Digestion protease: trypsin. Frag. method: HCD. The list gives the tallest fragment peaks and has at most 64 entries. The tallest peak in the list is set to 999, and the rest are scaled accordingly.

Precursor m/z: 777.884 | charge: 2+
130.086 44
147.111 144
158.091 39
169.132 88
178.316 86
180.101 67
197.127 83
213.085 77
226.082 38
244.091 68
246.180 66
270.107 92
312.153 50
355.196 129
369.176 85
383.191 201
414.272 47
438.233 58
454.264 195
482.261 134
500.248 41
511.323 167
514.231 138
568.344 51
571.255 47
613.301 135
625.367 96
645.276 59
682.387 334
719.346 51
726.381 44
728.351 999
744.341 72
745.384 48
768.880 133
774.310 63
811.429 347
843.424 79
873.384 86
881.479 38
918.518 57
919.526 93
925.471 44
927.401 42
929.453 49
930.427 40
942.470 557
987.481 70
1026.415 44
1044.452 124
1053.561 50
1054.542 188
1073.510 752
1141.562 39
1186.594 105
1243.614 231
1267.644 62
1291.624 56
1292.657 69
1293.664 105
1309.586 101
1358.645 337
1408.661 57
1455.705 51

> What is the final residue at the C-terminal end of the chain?
It is lysine (K).

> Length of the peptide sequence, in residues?
16 residues.

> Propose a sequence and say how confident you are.
VPDGLMMEGGGPPAVK, 0.99

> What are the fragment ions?
147.111: y1
246.180: y2
414.272: y4
511.323: y5
568.344: y6
625.367: y7
682.387: y8
811.429: y9
942.470: y10
1073.510: y11
1186.594: y12
1243.614: y13
1358.645: y14
1455.705: y15
728.351: y15^2
197.127: b2
312.153: b3
369.176: b4
482.261: b5
613.301: b6
744.341: b7
873.384: b8
1044.452: b11
1309.586: b14
1408.661: b15
130.086: y1-NH3
719.346: y15-H2O^2
169.132: a2
454.264: a5
768.880: precursor-H2O^2
213.085: PD internal
226.082: EGG-H2O internal
244.091: EGG internal
270.107: PDG internal
383.191: PDGL internal
514.231: PDGLM internal
645.276: PDGLMM internal

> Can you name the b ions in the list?
b2, b3, b4, b5, b6, b7, b8, b11, b14 and b15.